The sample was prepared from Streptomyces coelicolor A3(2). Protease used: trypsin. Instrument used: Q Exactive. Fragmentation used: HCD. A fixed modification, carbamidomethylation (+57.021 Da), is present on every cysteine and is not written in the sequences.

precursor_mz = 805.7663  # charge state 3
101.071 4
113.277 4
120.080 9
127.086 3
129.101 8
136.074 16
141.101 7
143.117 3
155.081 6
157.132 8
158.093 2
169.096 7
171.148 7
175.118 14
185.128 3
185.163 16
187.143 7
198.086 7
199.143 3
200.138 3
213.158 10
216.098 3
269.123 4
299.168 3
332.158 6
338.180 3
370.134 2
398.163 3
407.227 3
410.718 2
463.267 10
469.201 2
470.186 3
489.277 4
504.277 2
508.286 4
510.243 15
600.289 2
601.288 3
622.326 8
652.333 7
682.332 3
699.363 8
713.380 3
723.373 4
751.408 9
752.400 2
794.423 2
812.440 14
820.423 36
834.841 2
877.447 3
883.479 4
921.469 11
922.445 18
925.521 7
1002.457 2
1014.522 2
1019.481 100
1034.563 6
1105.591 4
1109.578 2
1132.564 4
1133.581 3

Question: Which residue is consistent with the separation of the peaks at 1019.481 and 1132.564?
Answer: Observed 113.083, residue mass 113.084, matched to leucine or isoleucine (L/I).

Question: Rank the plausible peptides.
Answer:
1. IVNGDTVILASSLIPGNENAVYR - 99%

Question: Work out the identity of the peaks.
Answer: 127.09 int. PG-CO, 136.07 imm. Y, 155.08 int. PG, 157.13 int. LA-CO, 158.09 y1-NH3, 175.12 y1, 185.13 int. LA, 185.16 a2, 213.16 b2, 269.12 int. PGN, 338.18 y2, 398.16 int. PGNE, 508.29 y4, 510.24 y9++, 600.29 b6, 622.33 y5, 682.33 b7-NH3, 699.36 b7, 794.42 b8-H2O, 812.44 b8, 922.45 y8, 925.52 b9, 1002.46 y9-NH3, 1019.48 y9, 1132.56 y10

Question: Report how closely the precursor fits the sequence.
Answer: m/z (calc) = 805.7675; error = -1.4 ppm.

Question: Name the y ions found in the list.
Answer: y1, y2, y4, y5, y8, y9 and y10.

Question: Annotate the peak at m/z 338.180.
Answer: The ion y2 accounts for m/z 338.180: the last 2 residues (YR), charge 1+.